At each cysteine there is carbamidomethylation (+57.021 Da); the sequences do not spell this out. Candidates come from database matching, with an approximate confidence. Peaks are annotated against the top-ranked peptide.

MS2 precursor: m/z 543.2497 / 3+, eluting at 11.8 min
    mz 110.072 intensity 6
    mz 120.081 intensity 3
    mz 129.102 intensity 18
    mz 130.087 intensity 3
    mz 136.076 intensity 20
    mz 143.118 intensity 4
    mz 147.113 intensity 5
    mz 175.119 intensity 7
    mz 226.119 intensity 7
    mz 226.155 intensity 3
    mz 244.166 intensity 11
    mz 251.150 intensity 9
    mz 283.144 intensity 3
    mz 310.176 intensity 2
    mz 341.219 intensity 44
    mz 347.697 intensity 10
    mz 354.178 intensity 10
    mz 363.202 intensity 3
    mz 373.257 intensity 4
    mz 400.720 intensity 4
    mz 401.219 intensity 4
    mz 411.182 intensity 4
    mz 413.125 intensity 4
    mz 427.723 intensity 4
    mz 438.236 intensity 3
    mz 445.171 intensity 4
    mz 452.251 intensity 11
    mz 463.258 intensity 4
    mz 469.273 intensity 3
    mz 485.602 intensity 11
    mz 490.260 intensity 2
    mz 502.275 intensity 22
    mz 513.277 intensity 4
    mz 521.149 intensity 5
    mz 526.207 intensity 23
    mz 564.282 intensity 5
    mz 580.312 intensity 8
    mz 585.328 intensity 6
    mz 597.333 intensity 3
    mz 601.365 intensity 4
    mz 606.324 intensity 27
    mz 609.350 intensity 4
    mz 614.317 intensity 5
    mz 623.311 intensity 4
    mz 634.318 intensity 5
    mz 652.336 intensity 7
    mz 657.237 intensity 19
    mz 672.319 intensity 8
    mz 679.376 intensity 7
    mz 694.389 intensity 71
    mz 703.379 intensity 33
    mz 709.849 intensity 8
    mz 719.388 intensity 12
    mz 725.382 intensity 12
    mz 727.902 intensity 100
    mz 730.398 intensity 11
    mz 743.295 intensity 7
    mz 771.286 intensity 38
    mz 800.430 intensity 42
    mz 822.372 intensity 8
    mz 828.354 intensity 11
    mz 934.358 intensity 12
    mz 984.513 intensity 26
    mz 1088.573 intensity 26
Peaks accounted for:
147.113,y1
244.166,y2
341.219,y3
469.273,y4
597.333,y5
694.389,y6
347.697,y6^2
251.150,b2
411.182,b3
526.207,b4
771.286,b6
934.358,b7
129.102,y1-H2O
130.087,y1-NH3
226.155,y2-H2O
452.251,y4-NH3
580.312,y5-NH3
743.295,a6
354.178,int. PQQ
413.125,int. HCD
521.149,int. CDMN
110.072,immonium H
136.076,immonium Y
What it could be:
1. LHCDMNYPQQPPK, very high, 99%
Modifications: only the fixed ones; Elemental formula: C70H106N20O21S2; Monoisotopic mass: 1626.7283 Da; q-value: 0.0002; Protein: UBC core domain-containing protein (PPAR00522_LOCUS13827, A0A7S0V6M8); Residues the ladder does not order: L1-H2, M5-N6

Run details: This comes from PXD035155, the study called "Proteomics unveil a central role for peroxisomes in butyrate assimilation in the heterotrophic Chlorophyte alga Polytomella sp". The sample was sourced from Polytomella sp. SAG 198.80. Sample details: strain: SAG 198.80; material: cells; medium: HBP medium with butyrate (1 gC/L); time: exponential growth phase. Cleavage enzyme: trypsin. Data acquired on Q Exactive HF.